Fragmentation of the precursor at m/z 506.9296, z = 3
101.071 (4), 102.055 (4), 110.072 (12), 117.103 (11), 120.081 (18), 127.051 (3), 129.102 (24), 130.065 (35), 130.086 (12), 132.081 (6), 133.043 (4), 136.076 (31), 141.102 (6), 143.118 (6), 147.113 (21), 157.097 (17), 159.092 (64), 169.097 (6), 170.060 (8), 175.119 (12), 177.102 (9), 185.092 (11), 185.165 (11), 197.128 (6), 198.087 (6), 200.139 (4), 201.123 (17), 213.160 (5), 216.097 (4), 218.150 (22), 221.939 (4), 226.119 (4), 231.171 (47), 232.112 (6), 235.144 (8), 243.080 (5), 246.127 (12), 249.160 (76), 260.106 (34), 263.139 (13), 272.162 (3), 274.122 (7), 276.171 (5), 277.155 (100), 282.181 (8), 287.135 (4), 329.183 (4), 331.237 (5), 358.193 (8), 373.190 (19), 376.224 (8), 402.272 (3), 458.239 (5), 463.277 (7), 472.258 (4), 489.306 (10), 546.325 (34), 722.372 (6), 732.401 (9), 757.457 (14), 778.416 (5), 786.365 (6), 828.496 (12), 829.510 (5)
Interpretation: VC[+57.0215]IVGSGNWGSAIAK
Confidence: almost certain
PTMs: carbamidomethylation on C2
Calculated mass: 1517.7660 Da
Error: +0.6 ppm
Taxon: Homo sapiens
Measured neutral mass: 1517.767 Da
Peaks accounted for: 129.102 y1-H2O, 130.086 y1-NH3, 133.043 immonium C(cam), 147.113 y1, 159.092 immonium W, 198.087 GSA-H2O internal, 200.139 y2-H2O, 201.123 y2-NH3, 216.097 GSA internal, 218.150 y2, 232.112 a2, 260.106 b2, 272.162 SAI internal, 329.183 GSAI internal, 331.237 y3, 358.193 y7-NH3^2+, 373.190 b3, 402.272 y4, 472.258 b4, 489.306 y5, 546.325 y6, 732.401 y7

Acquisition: The material is from Homo sapiens. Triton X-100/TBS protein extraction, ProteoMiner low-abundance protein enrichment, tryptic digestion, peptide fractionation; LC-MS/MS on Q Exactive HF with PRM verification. Recorded for this sample: material: liver tissue; method: LC-MS/MS, Q Exactive HF. The protease here was trypsin. The fragmentation method was HCD.